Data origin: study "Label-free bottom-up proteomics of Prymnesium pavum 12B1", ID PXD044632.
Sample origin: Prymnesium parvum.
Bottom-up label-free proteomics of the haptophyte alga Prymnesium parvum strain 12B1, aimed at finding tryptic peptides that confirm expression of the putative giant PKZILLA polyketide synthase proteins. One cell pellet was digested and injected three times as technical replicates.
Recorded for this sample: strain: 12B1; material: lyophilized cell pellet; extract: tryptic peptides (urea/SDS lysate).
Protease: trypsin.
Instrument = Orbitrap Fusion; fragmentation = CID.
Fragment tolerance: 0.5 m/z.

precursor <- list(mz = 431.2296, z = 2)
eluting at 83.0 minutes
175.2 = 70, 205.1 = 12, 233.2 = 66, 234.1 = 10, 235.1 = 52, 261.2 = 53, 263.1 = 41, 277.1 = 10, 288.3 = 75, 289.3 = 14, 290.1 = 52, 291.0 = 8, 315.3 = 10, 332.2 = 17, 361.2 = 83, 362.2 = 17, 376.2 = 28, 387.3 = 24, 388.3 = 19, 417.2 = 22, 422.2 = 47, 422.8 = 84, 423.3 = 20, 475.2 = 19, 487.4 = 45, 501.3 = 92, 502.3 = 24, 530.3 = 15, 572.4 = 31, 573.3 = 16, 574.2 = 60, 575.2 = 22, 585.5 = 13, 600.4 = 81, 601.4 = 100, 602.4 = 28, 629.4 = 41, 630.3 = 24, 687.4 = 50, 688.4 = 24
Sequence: (fo)-GFGANVLR, 0.90
Modified residues: formylation on the N-terminus
Formula: C38H60N12O11
Precursor error: -6.7 ppm
Intensity explained: 55%
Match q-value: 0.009
Neutral mass: 860.445 Da
Stretches of unproven order: G1-F2
Fragment ions: y1 = 175.2, a2 = 205.1, b2 = 233.2, y2 = 288.3, b3 = 290.1, y6²⁺ = 315.3, b4 = 361.2, b4 13C = 362.2, y3 = 387.3, prec-H2O²⁺ = 422.2, b5 = 475.2, y4 = 501.3, y4 13C = 502.3, y5 = 572.4, y5 13C = 573.3, b6 = 574.2, b6 13C = 575.2, y6 = 629.4, b7 = 687.4, b7 13C = 688.4